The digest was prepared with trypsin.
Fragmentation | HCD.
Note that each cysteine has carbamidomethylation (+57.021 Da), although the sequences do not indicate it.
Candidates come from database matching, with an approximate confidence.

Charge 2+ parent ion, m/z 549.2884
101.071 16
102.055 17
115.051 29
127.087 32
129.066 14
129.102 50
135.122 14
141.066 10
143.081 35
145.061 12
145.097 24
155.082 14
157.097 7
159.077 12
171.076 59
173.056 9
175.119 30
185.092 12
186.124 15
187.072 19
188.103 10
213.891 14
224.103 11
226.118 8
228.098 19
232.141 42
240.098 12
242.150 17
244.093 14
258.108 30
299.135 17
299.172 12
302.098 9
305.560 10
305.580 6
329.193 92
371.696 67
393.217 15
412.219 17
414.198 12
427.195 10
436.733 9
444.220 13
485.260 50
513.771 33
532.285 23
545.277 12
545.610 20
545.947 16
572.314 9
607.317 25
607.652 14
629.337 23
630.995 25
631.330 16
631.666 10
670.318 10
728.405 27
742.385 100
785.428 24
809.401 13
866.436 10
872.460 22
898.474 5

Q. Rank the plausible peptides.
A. AGPSGPVGKDGR, probability 0.99

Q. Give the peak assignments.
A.
- a2, 101.07
- b2, 129.07
- y1, 175.12
- b3, 226.12
- y2, 232.14
- internal-GPSG, 299.14
- y8(2+), 393.22
- y9(2+), 436.73
- y10(2+), 485.26
- y11(2+), 513.77
- y5, 532.29
- y7, 728.41
- y8, 785.43
- b10, 866.44
- y9, 872.46

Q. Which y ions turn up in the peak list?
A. y1, y2, y5, y7, y8, y9, y10 and y11.

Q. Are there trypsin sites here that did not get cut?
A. 1 missed, following K9.

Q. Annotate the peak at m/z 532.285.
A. The peak at m/z 532.285 is the ion y5, which here means the last 5 residues (GKDGR), charge 1+.